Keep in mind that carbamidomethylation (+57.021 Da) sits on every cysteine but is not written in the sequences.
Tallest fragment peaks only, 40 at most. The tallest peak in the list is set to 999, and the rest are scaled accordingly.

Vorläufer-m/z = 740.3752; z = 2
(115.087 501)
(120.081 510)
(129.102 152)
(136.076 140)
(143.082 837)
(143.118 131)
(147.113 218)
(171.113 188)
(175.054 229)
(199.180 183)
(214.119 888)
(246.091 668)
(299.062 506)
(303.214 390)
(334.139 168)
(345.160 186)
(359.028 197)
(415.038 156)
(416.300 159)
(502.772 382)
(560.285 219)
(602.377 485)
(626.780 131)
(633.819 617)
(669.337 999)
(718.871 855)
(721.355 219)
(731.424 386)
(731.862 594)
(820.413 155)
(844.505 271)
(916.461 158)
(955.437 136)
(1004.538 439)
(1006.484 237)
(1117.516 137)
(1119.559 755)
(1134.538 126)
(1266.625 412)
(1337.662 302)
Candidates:
#1 (+43.01)-VAFDCLEWIRK - confident, 99%
Elemental formula: C67H102N18O18S | Precursor mass error: +1.2 ppm | From protein: RecQ-like DNA helicase BLM (BLM, P54132) | Organism: Homo sapiens | Observed mass: 1478.736 Da
Identified fragments: 115.09 is a1, 120.08 is immonium F, 129.10 is y1-H2O, 143.08 is b1, 147.11 is y1, 214.12 is b2, 303.21 is y2, 334.14 is AFD internal, 416.30 is y3, 502.77 is y7^2+, 560.29 is y8^2+, 602.38 is y4, 633.82 is y9^2+, 669.34 is y10^2+, 731.42 is y5, 731.86 is p-NH3^2+, 844.51 is y6, 1004.54 is y7, 1119.56 is y8, 1266.63 is y9, 1337.66 is y10

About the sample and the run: The biological source of the sample is Homo sapiens. Sample details: strain: U2OS; treatment: hydroxyurea; time: 24 h; extract: His10-SUMO-2 conjugate purification (denaturing). Protein digestion was performed with trypsin. Precursors were fragmented using HCD.